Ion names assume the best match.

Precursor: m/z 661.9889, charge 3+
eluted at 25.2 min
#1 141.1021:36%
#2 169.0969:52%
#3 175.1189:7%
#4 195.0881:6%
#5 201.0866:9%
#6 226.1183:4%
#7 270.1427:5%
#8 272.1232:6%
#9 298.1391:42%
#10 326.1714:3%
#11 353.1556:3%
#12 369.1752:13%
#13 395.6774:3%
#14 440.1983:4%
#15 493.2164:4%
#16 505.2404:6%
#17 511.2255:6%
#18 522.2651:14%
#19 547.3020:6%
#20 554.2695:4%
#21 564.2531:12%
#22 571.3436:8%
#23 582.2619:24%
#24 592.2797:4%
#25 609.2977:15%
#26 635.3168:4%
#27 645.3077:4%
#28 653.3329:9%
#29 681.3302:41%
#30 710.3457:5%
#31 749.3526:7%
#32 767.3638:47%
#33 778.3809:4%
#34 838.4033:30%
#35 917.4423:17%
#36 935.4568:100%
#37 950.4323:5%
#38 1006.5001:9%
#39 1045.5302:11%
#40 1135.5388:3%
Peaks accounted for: y1 (175.1189), y4 (522.2651), y5 (609.2977), y6 (710.3457), y7 (767.3638), y8 (838.4033), y9 (935.4568), y10 (1006.5001), y11 (1135.5388), b2 (195.0881), b4 (353.1556), b6 (511.2255), b7 (582.2619), b8 (681.3302), b9 (778.3809), y4-NH3 (505.2404), y7-H2O (749.3526), y9-H2O (917.4423), b6-H2O (493.2164), b7-H2O (564.2531), a7 (554.2695), a8 (653.3329), PA-CO internal (141.1021), PA internal (169.0969), AE internal (201.0866), PAG internal (226.1183), AEA internal (272.1232), PAE internal (298.1391), PAEA internal (369.1752)
Proposed sequence: GHSASAAVPAEAPAGTSPYSR (prob. 99%)
PTMs: none | Calculated monoisotopic mass: 1982.9446 Da | Precursor mass error: +0.1 ppm | Cleavages seen: 15 of 20 | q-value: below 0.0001 | Source protein: assimilatory sulfite reductase (NADPH) (BG04_31, A0A0B6AJV0) | Neutral mass: 1982.945 Da

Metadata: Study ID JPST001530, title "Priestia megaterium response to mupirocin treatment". Organism(s): Priestia megaterium NBRC 15308 = ATCC 14581. Conditions of this sample: strain: NBRC 15308 (ATCC 14581). The peptides come from proteins digested with trypsin. Spectrometer: Q Exactive.